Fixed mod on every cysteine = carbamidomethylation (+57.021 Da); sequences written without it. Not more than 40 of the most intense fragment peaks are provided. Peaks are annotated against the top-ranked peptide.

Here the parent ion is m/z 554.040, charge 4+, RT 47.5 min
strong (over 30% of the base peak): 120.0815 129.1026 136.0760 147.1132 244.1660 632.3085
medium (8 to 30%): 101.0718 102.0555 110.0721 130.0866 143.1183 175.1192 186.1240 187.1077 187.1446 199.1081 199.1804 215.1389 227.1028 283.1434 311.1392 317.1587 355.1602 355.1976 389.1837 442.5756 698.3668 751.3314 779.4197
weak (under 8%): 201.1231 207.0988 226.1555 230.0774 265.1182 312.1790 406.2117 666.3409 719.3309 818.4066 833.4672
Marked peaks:
mz,ion
147.11,y1
406.21,y3
632.31,y5
818.41,y7
186.12,b2
698.37,b6
129.10,y1-H2O
130.09,y1-NH3
389.18,y3-NH3
199.11,b4-NH3^2
355.16,int. PEQ
101.07,immonium Q
102.06,immonium E
110.07,immonium H
120.08,immonium F
Putative peptide: GKIDFHPETGTLVVSPEQMK
Confidence: good, 90%
Molecular formula: C98H157N25O31S; Explained intensity: 53%; Cleavages seen: 6 of 19; Protein: Outer membrane protein beta-barrel domain-containing protein (FUT82_05695, A0AAE6M798); Residues whose order the peaks leave open: G1-K2, I3-H6, P7-V13, V14-S15, P16-E17, Q18-M19

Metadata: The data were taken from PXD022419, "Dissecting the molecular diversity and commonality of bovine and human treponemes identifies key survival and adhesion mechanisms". Conditions of this sample: material: cell pellet. Digestion of the proteins employed trypsin. Note that the instrument was Q Exactive.